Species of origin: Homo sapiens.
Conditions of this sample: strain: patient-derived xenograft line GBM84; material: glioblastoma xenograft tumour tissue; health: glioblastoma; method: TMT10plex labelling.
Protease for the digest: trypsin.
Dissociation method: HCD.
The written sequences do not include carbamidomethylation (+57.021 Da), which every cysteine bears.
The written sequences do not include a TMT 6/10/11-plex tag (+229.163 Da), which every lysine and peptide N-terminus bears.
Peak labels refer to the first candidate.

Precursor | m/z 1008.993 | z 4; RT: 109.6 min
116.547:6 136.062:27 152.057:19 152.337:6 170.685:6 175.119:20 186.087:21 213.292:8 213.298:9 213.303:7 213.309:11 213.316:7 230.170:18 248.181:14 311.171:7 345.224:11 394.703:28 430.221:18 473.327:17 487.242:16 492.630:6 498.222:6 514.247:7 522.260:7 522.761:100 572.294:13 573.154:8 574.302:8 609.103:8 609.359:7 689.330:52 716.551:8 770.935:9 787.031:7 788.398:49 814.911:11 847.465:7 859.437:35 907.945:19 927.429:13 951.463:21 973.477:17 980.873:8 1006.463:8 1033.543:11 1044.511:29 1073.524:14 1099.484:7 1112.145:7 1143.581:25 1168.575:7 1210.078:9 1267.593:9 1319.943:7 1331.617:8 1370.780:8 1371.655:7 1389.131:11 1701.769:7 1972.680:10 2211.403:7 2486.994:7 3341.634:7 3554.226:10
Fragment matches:
y1	175.119
y3	345.224
y7	927.429
y9	1099.484
y12^2+	814.911
y14^2+	907.945
y15^2+	951.463
y17^2+	1073.524
y19^2+	1210.078
y20^2+	1267.593
y22^2+	1331.617
y23^2+	1389.131
b4	574.302
b5	689.330
b6	788.398
b7	859.437
b8	973.477
b9	1044.511
b10	1143.581
int(AN)	186.087
cleaved tag	230.170
Best match: AEGSDVANAVLDGADCIMLSGETAKGDY(ph)PLEAVR
Estimated confidence: 0.99
Molecular formula: C162[13C]8H277N42[15N]2O62PS2; Backbone bonds with an ion: 19 of 33; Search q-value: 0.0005; From protein: Pyruvate kinase PKM (PKM, P14618); Stretches of unproven order: A1-S4, G13-A14, C16-I17, M18-L19, G21-E22, T23-K25, G26-D27, Y28-E31, A32-V33